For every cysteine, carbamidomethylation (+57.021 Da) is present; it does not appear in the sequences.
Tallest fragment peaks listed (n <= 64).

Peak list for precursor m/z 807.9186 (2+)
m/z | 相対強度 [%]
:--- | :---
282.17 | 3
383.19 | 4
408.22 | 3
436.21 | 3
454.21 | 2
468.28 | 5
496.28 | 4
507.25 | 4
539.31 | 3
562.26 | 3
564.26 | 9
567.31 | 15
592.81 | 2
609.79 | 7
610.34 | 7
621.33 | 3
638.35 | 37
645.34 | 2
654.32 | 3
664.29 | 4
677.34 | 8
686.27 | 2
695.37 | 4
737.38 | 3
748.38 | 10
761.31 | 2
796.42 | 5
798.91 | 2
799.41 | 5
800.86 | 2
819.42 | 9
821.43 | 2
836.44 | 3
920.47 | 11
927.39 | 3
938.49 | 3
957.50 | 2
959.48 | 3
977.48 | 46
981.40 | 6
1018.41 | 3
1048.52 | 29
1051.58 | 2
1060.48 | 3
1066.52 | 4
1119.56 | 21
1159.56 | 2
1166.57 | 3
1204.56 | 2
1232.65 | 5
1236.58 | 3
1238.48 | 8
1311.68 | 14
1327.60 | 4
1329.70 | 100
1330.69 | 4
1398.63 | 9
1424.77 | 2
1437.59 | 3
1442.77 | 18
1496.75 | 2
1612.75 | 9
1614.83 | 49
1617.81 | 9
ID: GDLPLAAGTAALDQSSK
Assignment confidence: confident, 99%
PTMs: none
Explained intensity: 74%
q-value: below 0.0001
Taxon: Periconia digitata
Order not fixed by the main ion series: G1-D2, D13-K17
Annotated peaks: b4 (383.19) | b5 (496.28) | a6 (539.31) | y5 (564.26) | b6 (567.31) | b7 (638.35) | y6 (677.34) | b8 (695.37) | y7 (748.38) | b9 (796.42) | parent-H2O²⁺ (798.91) | parent-NH3²⁺ (799.41) | y8 (819.42) | y9 (920.47) | b11 (938.49) | y10-H2O (959.48) | y10 (977.48) | y11 (1048.52) | b12 (1051.58) | y12 (1119.56) | y13 (1232.65) | y14-H2O (1311.68) | y14 (1329.70) | y15-H2O (1424.77) | y15 (1442.77) | parent (1614.83)

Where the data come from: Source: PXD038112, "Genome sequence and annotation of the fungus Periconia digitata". The specimen is from Periconia digitata. The sample: strain: Y3 (CNCM I-4278); material: mycelium. Proteolysis: trypsin. The experiment used timsTOF Pro as its mass spectrometer.